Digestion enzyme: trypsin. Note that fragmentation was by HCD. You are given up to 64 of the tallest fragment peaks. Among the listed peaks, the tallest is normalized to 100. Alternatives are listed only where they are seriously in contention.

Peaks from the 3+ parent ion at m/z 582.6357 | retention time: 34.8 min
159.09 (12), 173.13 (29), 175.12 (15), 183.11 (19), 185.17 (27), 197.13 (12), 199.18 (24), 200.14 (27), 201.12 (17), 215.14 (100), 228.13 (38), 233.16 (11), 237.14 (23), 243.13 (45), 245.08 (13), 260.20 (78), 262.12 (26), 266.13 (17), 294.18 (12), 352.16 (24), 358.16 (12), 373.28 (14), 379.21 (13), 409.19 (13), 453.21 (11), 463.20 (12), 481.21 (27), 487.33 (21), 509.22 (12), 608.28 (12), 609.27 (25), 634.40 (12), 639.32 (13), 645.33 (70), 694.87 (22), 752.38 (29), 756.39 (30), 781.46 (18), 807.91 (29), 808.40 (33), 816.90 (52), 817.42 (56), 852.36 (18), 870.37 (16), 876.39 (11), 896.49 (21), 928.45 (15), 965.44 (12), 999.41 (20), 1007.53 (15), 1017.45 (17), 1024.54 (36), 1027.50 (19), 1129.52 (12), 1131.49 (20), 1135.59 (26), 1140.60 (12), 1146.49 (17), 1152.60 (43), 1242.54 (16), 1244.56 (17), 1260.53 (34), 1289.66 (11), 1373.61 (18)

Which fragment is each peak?
260.20 → y_2+
373.28 → y_3+
487.33 → y_4+
634.40 → y_5+
781.46 → y_6+
896.49 → y_7+
1024.54 → y_8+
1152.60 → y_9+
1289.66 → y_10+
645.33 → y_10++
694.87 → y_11++
752.38 → y_12++
816.90 → y_13++
243.13 → b_2+
358.16 → b_3+
965.44 → b_8+
1373.61 → b_11+
1007.53 → y_8-NH3+
1135.59 → y_9-NH3+
807.91 → y_13-H2O++
808.40 → y_13-NH3++
1242.54 → b_10-NH3+
215.14 → a_2+
200.14 → internal-NI-CO
228.13 → internal-NI
237.14 → internal-VH
245.08 → internal-ED
262.12 → internal-FN
266.13 → internal-HQ
352.16 → internal-DVH
481.21 → internal-EDVH

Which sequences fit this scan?
IEDVHQQDFFNILK - firm, 99%